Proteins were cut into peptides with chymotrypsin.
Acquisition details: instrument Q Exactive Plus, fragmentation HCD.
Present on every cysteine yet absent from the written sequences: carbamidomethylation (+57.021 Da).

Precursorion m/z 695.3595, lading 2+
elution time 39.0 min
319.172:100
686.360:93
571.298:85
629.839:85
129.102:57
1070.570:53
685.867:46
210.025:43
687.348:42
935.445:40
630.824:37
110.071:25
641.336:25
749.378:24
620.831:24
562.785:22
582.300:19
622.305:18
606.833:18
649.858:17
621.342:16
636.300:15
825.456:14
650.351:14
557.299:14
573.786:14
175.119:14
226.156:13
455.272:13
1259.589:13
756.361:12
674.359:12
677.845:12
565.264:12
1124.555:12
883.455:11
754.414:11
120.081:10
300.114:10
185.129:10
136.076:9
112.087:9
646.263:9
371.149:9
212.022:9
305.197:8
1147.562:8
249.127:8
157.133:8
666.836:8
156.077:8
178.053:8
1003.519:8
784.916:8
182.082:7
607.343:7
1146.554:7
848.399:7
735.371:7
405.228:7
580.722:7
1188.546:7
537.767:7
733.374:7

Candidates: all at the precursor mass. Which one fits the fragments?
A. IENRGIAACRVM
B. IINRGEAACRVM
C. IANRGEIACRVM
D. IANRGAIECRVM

Pick C, IANRGEIACRVM.

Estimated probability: 0.99
Annotation: y2 +VM = 249.127, y3 +R = 405.228, y4 +C = 565.264, y5 +A = 636.300, y6 +I = 749.378, y8 +GE = 935.445, b2 +IA = 185.129, b4 +NR = 455.272, b6 +GE = 641.336, b7 +I = 754.414, b8 +A = 825.456, b10^2 +CR = 571.298, b11^2 +V = 620.831, y9-NH3^2 = 537.767, y10-NH3 = 1188.546, y11-NH3 = 1259.589, b10-NH3 = 1124.555, b10-NH3^2 = 562.785, a2 = 157.133, precursor-H2O^2 = 686.360, imm(R-NH3) = 112.087